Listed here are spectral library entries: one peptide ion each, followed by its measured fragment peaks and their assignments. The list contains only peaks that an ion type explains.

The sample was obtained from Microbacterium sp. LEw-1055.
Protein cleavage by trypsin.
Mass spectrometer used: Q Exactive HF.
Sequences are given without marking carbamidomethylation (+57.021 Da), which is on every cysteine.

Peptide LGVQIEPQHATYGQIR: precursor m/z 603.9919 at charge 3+
129.1020 , 715 "int. GV-CO"
136.0755 , 574 "immonium Y"
143.1176 , 165 "a2+"
157.0963 , 309 "int. GV"
171.1122 , 644 "b2+"
175.1184 , 690 "y1+"
209.1035 , 188 "int. HA"
226.1181 , 600 "int. PQ"
228.1342 , 681 "int. VQ"
285.1542 , 550 "int. GVQ"
473.2822 , 216 "y4+"
636.3483 , 268 "y5+"
737.3976 , 971 "y6+"
808.4236 , 984 "y7+"
945.4881 , 631 "y8+"
1170.5972 , 1000 "y10+"
Estimated confidence: confident

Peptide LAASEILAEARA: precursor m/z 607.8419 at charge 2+
84.0455 , 75 "immonium E-H2O"
86.0971 , 1000 "immonium L/I"
102.0562 , 48 "immonium E"
141.0668 , 64 "int. AS-H2O"
157.1337 , 629 "a2+"
159.0774 , 65 "int. AS"
185.1288 , 735 "b2+"
201.0876 , 53 "int. AE"
217.0819 , 79 "int. SE"
246.1587 , 66 "y2+"
256.1664 , 174 "b3+"
317.1950 , 288 "y3+"
330.1695 , 57 "int. SEI"
446.2369 , 168 "y4+"
517.2718 , 315 "y5+"
630.3575 , 397 "y6+"
743.4442 , 206 "y7+"
959.5096 , 210 "y9+"
1030.5582 , 176 "y10+"
Estimated confidence: confident

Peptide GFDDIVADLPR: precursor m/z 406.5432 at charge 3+
86.0971 , 1000 "immonium L/I"
120.0812 , 986 "immonium F"
175.1191 , 618 "y1+"
177.1026 , 680 "a2+"
205.0974 , 276 "b2+"
255.1445 , 209 "y2-NH3+"
272.1725 , 338 "y2+"
385.2559 , 823 "y3+"
435.1472 , 196 "b4+"
571.3221 , 328 "y5+"
Estimated confidence: confident

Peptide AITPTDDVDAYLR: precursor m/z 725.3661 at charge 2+
157.1332 , 916 "a2+"
175.1189 , 190 "y1+"
185.1285 , 1000 "b2+"
522.3043 , 228 "y4+"
637.3304 , 195 "y5+"
736.4053 , 188 "y6+"
966.4445 , 254 "y8+"
1067.5062 , 227 "y9+"
1164.5486 , 727 "y10+"
Estimated confidence: confident